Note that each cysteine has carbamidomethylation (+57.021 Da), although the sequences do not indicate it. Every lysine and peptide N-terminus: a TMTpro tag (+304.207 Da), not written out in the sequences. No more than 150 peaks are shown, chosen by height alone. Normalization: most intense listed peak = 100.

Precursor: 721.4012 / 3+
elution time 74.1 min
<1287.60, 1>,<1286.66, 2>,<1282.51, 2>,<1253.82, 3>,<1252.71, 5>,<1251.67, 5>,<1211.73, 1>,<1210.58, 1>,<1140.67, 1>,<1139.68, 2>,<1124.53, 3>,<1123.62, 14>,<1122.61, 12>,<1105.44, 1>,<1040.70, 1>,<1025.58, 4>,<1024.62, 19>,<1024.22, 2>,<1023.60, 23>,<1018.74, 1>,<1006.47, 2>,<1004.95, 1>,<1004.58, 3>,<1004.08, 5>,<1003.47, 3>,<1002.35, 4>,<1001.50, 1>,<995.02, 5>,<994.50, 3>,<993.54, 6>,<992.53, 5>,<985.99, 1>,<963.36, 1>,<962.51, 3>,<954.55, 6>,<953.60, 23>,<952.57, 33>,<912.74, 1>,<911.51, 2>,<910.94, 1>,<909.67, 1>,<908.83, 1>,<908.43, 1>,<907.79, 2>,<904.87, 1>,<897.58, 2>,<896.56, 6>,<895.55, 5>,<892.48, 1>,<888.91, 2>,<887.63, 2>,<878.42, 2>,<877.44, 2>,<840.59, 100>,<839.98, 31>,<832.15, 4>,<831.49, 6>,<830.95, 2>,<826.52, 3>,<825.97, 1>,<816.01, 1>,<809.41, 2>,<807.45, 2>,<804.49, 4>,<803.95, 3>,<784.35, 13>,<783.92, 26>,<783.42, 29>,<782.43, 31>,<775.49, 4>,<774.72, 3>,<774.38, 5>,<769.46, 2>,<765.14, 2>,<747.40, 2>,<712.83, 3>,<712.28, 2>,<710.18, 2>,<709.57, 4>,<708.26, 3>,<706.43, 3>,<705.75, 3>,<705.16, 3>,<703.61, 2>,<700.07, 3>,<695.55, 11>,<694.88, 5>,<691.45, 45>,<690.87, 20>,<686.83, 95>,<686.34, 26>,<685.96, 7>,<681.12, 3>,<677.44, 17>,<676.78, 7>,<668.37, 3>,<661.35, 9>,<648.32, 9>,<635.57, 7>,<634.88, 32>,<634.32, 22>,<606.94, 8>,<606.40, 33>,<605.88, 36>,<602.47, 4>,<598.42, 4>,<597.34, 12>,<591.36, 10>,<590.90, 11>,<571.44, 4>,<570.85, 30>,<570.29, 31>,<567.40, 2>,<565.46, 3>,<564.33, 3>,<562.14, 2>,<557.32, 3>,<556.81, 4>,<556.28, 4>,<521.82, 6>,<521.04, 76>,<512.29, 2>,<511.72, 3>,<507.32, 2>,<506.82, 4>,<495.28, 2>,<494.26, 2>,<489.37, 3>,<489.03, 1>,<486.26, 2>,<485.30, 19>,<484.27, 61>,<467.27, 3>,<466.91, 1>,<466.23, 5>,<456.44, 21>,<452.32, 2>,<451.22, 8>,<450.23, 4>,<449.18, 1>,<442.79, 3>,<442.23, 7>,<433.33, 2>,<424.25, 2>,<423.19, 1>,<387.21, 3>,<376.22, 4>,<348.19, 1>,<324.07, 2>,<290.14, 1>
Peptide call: ALLDGHEVAGIGQLPPDR
Posterior probability: 99%
PTMs: only the fixed ones | Molecular formula: C89[13C]7H157N25[15N]2O29 | Error: +0.1 ppm | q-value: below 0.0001 | Protein: SgaA-like protein (KY5_5982c, A0A291QGR2) | Taxon: Streptomyces formicae | Neutral mass: 2161.182 Da
Annotated peaks:
mz,ion
521.04,b7 2+ or y15 3+
484.27,y4
605.88,b9 2+
952.57,y9
839.98,b14 2+
570.29,b8 2+
782.43,y7
686.34,y13-NH3 2+ or y13-H2O 2+
783.92,b13 2+
953.60,y9 iso1
1023.60,y10
634.32,b10 2+
456.44,b6 2+
690.87,b11 2+
485.30,y4 iso1
597.34,y5
1122.61,y11
895.55,y8
1251.67,y12
598.42,y5 iso1
602.47,b3
376.22,b1
489.37,b2
387.21,y3

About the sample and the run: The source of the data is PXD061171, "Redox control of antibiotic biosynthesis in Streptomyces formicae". The material is from Streptomyces formicae. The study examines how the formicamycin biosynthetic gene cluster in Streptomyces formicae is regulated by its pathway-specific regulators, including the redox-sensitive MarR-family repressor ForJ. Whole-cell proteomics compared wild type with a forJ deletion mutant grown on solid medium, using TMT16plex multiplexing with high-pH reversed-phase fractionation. Sample details: material: whole-cell biomass; medium: SFM agar; time: 5 days growth. The protein sample was treated with trypsin for digestion. Fragment spectra were generated by CID and measured on Orbitrap Eclipse. Fragments were measured at unit resolution, so match them within 0.5 m/z.